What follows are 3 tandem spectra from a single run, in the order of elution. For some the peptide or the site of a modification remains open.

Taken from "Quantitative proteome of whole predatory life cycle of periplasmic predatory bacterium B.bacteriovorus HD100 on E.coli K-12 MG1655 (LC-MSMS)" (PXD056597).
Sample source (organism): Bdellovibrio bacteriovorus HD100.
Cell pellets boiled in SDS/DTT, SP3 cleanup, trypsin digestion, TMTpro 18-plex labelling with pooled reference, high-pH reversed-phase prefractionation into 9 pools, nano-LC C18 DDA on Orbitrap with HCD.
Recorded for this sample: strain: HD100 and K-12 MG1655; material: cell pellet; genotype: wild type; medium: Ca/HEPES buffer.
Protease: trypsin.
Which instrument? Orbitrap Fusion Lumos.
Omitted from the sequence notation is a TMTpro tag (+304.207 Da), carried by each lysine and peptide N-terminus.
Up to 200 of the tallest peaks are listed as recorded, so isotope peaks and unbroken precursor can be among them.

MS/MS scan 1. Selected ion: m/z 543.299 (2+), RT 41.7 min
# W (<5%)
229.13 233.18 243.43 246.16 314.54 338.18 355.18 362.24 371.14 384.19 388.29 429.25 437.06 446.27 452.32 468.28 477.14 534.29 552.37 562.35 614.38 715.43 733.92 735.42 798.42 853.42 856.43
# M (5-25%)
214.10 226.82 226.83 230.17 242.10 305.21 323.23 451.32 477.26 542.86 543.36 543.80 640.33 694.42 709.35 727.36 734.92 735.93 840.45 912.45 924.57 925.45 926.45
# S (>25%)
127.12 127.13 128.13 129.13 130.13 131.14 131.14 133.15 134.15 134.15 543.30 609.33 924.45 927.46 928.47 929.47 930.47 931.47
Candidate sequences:
1. GDYSLAR (confidence 0.65)
2. something unlisted (confidence 0.35)
Peak assignments:
- tag reporter, 127.12
- tag reporter, 127.13
- tag reporter, 128.13
- tag reporter, 129.13
- tag reporter, 130.13
- tag reporter, 131.14
- tag reporter, 131.14
- tag reporter, 133.15
- tag reporter, 134.15
- tag reporter, 134.15
- y2-NH3+, 229.13
- y2+, 246.16
- whole tag, 305.21
- b1+, 362.24
- y4-NH3+, 429.25
- y4+, 446.27
- b2+, 477.26
- parent-H2O++, 534.29
- parent++, 543.30
- parent++ iso1, 543.80
- y5+, 609.33
- b3+, 640.33
- b4-H2O+, 709.35
- b4+, 727.36
- b5+, 840.45

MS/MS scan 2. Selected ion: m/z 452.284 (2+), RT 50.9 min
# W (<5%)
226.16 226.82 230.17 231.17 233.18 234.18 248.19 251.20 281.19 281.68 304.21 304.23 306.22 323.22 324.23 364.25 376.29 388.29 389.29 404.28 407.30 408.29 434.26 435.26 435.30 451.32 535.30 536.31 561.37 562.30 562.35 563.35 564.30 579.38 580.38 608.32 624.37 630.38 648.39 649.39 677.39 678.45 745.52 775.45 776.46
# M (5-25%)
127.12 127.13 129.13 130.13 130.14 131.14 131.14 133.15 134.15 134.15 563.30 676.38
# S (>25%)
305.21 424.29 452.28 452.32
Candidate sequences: not identified

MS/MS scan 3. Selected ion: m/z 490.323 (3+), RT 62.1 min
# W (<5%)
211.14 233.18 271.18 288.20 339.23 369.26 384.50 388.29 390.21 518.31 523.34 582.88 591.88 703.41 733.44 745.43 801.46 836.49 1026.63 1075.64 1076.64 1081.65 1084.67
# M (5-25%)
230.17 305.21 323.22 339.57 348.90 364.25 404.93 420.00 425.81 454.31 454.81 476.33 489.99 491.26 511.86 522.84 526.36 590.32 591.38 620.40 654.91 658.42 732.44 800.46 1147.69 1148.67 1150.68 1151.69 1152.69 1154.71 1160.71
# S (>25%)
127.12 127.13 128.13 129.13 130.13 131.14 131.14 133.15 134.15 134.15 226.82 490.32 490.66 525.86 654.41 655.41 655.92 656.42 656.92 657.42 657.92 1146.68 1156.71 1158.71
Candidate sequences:
1. KLTVMIR (confidence 0.65)
2. something unlisted (confidence 0.35)
Peak assignments:
- tag reporter, 127.12
- tag reporter, 127.13
- tag reporter, 128.13
- tag reporter, 129.13
- tag reporter, 130.13
- tag reporter, 131.14
- tag reporter, 131.14
- tag reporter, 133.15
- tag reporter, 134.15
- tag reporter, 134.15
- y2-NH3+, 271.18
- y2+, 288.20
- whole tag, 305.21
- b1++, 369.26
- b2++, 425.81
- b3++, 476.33
- parent+++, 490.32
- parent+++ iso1, 490.66
- y4+, 518.31
- b4++, 525.86
- b4++ iso1, 526.36
- b5++, 591.38
- b5++ iso1, 591.88
- y6+, 732.44
- y6+ iso1, 733.44